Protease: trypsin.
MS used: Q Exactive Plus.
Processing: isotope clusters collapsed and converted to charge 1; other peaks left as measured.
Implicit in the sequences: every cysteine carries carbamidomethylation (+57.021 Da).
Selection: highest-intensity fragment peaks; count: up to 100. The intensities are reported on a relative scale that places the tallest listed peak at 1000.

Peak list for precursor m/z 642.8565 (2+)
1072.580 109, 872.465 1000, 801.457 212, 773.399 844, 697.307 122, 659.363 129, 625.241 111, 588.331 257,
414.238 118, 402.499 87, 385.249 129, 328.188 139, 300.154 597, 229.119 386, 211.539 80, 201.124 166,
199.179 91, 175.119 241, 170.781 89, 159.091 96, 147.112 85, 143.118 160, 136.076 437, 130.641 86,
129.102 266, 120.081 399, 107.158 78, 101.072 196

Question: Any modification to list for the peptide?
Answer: No, there is none to report.

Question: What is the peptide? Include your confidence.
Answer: LDALVNAAGVWR (99%)

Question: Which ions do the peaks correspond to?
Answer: imm W 159.091; y1 175.119; a2 201.124; b2 229.119; b3 300.154; y5 588.331; y6 659.363; y7 773.399; y8 872.465